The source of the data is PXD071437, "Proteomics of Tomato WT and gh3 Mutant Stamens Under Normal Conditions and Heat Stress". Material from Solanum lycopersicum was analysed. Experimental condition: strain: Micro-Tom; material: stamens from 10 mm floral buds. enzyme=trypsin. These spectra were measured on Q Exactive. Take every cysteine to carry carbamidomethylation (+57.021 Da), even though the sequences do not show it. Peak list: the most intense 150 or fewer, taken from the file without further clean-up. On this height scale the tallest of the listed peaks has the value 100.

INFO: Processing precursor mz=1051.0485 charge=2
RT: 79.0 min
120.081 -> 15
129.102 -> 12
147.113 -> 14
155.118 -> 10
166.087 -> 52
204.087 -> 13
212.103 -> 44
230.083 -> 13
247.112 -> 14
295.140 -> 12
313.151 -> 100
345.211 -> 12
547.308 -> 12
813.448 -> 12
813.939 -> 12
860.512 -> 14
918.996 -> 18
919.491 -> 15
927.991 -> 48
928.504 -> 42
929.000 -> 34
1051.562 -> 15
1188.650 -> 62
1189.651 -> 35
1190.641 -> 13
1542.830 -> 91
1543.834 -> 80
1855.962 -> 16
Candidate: VM[Oxidation]PNTPSAVGEAATVITLGEK 0.90
Mods: oxidation on M2; Chemical formula: C90H153N23O32S; Calculated mass: 2100.0773 Da; Precursor error: +2.5 ppm; Bonds covered: 6 of 20; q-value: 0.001; Protein: Pyrroline-5-carboxylate reductase (LOC101261090, A0A3Q7FME1); Position in protein: 125-145; Measured neutral mass: 2100.082 Da
Peaks accounted for:
ion	m/z
int. PNT	313.151
y16	1542.830
y16 isotope	1543.834
y12	1188.650
y19(2+)	927.991
int. PN	212.103
y12 isotope	1189.651
y19-H2O(2+)	918.996
y19-H2O(2+) isotope	919.491
y1	147.113
y8	860.512
b2	247.112
y1-H2O	129.102
y17-H2O(2+)	813.448
y5	547.308
int. PNT-H2O	295.140
y17-NH3(2+)	813.939